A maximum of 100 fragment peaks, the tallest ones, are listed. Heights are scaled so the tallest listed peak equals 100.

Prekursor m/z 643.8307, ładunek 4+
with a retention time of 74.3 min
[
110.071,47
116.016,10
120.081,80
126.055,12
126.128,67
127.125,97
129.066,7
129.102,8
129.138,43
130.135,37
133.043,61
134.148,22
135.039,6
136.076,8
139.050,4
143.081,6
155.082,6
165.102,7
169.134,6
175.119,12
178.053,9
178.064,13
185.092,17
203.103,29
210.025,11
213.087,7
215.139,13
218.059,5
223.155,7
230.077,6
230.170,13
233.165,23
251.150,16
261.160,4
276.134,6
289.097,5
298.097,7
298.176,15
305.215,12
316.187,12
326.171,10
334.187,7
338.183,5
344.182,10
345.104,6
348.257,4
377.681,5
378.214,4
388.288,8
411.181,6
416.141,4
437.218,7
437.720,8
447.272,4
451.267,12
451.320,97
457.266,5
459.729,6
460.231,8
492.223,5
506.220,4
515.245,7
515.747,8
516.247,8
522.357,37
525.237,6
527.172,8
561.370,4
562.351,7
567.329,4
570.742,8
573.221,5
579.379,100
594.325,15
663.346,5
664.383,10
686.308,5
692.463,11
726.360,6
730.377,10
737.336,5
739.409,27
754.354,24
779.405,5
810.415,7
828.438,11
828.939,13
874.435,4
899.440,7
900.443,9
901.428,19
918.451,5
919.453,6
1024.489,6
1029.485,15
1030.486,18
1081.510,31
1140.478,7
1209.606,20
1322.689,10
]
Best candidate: LFQADNDLPVHLKGGGMDNVLYR (confidence 0.99)
Chemical formula: C114H178N32O34S | Monoisotopic mass: 2571.2904 Da | Precursor mass error: +1.3 ppm | Matched intensity: 20% | Bonds covered: 12 of 22 | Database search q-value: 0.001 | Neutral mass: 2571.294 Da | Residues whose order the peaks leave open: L1-F2, Q3-L8, P9-V10, G15-M17, N19-V20
Peak assignments: 175.119 y1, 338.183 y2, 451.267 y3, 664.383 y5, 779.405 y6, 1024.489 y9, 1081.510 y10, 1209.606 y11, 1322.689 y12, 730.377 y13++, 828.438 y15++, 261.160 b2, 233.165 a2, 110.071 immonium H, 120.081 immonium F, 136.076 immonium Y, 828.939 y15++ iso1

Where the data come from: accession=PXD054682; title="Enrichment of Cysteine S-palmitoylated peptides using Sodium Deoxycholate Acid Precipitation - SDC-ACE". The study covers Acyrthosiphon pisum and Mus musculus. For digestion, trypsin was used. MS/MS fragmentation: HCD.